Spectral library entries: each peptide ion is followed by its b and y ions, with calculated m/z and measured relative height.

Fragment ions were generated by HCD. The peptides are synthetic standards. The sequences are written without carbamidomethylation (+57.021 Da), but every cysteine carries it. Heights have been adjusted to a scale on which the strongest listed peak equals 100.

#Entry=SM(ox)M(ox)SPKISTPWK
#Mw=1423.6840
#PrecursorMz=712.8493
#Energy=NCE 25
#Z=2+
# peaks
	147.113:44% y1
	235.075:34% b2
	333.192:18% y2
	382.110:15% b3
	430.245:100% y3
	469.142:23% b4
	522.298:4% y9++
	531.293:16% y4
	546.757:4% b10++
	566.195:3% b5
	595.816:54% y10++
	618.325:29% y5
	639.797:7% b11++
	669.333:15% y11++
	694.290:3% b6
	731.409:12% y6
	807.374:25% b7
	894.406:7% b8
	956.556:61% y8
	995.454:61% b9
	1043.588:27% y9
	1092.506:3% b10
	1190.624:21% y10
	1278.586:27% b11

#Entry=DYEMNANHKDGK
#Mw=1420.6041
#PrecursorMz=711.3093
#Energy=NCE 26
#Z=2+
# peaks
	204.134:98% y2
	279.098:74% b2
	319.161:47% y3
	408.140:93% b3
	447.256:31% y4
	507.743:62% y9++
	539.181:10% b4
	572.264:88% y10++
	584.315:26% y5
	609.746:23% b10++
	638.257:12% b11++
	653.796:100% y11++
	698.358:30% y6
	724.261:23% b6
	769.395:44% y7
	883.438:63% y8
	975.362:13% b8
	1014.479:68% y9
	1103.458:34% b9
	1143.521:44% y10
	1218.484:59% b10

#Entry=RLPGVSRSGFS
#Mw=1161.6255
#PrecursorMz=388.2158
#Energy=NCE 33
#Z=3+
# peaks
	106.050:62% y1
	253.118:7% y2
	270.192:29% b2
	367.245:2% b3
	383.738:17% b7++
	424.267:100% b4
	427.254:6% b8++
	455.764:65% b9++
	523.335:8% b5
	529.299:19% b10++
	553.273:9% y5
	610.367:2% b6
	640.305:63% y6
	739.373:5% y7
	796.395:5% y8
	910.522:5% b9

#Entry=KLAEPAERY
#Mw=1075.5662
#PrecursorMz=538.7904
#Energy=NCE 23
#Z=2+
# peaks
	182.081:1% y1
	242.186:21% b2
	313.223:7% b3
	338.182:3% y2
	442.266:36% b4
	448.253:7% b8++
	474.743:3% y8++
	635.315:84% y5
	739.398:3% b7
	764.357:16% y6
	835.394:100% y7
	948.479:76% y8

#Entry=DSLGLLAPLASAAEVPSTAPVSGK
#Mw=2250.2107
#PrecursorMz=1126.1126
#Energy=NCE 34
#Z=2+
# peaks
	147.113:8% y1
	291.166:20% y3
	316.150:5% b3
	373.172:26% b4
	486.256:29% b5
	487.287:78% y5
	558.325:16% y6
	599.340:12% b6
	659.372:10% y7
	670.377:11% b7
	746.404:7% y8
	843.457:100% y9
	942.525:15% y10
	1071.568:7% y11
	1213.642:7% y13
	1300.674:14% y14
	1371.711:7% y15
	1581.848:24% y17

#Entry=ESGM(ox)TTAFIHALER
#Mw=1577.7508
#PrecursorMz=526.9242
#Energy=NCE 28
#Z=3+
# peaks
	175.119:4% y1
	217.082:5% b2
	274.103:1% b3
	313.174:22% y5++
	369.716:9% y6++
	417.246:8% y3
	443.251:28% y7++
	478.769:45% y8++
	488.283:26% y4
	529.293:67% y9++
	579.817:100% y10++
	625.342:37% y5
	653.335:12% y11++
	681.845:29% y12++
	725.361:7% y13++
	738.426:13% y6
	885.494:13% y7
	956.531:9% y8
	1057.579:4% y9
	1158.627:1% y10

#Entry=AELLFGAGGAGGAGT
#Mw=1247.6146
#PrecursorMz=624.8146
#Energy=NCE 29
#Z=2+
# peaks
	120.066:32% y1
	177.087:27% y2
	201.087:55% b2
	305.146:3% y4
	314.171:100% b3
	362.167:6% y5
	427.255:23% b4
	433.204:3% y6
	490.226:5% y7
	547.247:22% y8
	574.324:8% b5
	618.284:6% y9
	631.345:4% b6
	675.306:20% y10
	702.382:7% b7
	759.404:5% b8
	816.425:3% b9
	822.374:16% y11
	935.458:4% y12
	1001.505:5% b12

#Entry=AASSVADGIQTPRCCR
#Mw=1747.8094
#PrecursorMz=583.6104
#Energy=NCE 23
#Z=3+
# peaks
	143.081:11% b2
	175.119:1% y1
	230.114:5% b3
	317.146:3% b4
	416.214:7% b5
	425.195:2% y6++
	487.251:1% b6
	489.224:4% y7++
	545.766:3% y8++
	574.277:18% y9++
	602.278:1% b7
	631.790:28% y10++
	667.309:100% y11++
	716.843:23% y12++
	760.359:22% y13++
	803.875:35% y14++
	839.393:1% y15++

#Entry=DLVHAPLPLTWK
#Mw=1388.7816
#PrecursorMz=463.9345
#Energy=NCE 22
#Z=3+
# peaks
	147.113:2% y1
	229.118:6% b2
	268.645:1% b5++
	317.171:17% b6++
	322.692:100% y5++
	328.187:1% b3
	333.192:3% y2
	373.713:13% b7++
	422.240:9% b8++
	427.760:1% y7++
	434.240:14% y3
	463.279:7% y8++
	465.246:3% b4
	478.782:1% b9++
	529.306:2% b10++
	531.808:3% y9++
	536.283:25% b5
	547.324:15% y4
	581.343:19% y10++
	633.336:21% b6
	637.885:1% y11++
	644.377:85% y5
	746.420:40% b7
	757.461:1% y6
	854.513:3% y7
	925.551:2% y8
	956.556:1% b9